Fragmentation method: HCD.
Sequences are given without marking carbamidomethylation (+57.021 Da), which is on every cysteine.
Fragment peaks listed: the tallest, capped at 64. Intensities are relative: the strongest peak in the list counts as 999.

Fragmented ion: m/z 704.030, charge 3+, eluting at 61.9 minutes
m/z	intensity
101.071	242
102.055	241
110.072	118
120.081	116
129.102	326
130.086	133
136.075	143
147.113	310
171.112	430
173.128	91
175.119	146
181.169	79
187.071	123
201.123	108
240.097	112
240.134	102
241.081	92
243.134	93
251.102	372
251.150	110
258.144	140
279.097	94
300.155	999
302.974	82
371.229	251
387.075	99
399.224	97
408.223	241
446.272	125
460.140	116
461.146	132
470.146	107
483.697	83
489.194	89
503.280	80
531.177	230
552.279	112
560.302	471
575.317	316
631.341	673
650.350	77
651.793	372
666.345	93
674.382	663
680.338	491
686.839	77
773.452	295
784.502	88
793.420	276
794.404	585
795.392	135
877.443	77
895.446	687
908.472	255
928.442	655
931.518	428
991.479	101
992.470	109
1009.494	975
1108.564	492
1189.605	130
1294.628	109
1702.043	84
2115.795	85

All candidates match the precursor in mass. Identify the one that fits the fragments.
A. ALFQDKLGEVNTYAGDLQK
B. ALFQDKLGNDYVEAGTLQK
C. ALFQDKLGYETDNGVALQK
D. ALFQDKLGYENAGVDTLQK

It is A, ALFQDKLGEVNTYAGDLQK. Matches among the b and y ions: 9 for A, 2 for B, 2 for C and 2 for D.

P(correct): 99%
Fragment matches: y1 +K = 147.11, y4 +DLQ = 503.28, y5 +G = 560.30, y6 +A = 631.34, y7 +Y = 794.40, y8 +T = 895.45, y9 +N = 1009.49, y10 +V = 1108.56, y12 +GE = 1294.63, y1-H2O = 129.10, y1-NH3 = 130.09, y2-NH3 = 258.14, y3-NH3 = 371.23, y8-H2O = 877.44, y9-H2O = 991.48, y9-NH3 = 992.47, internal-LGE = 300.16, internal-LGEV = 399.22, Imm-Q = 101.07, Imm-E = 102.06, Imm-F = 120.08, Imm-Y = 136.08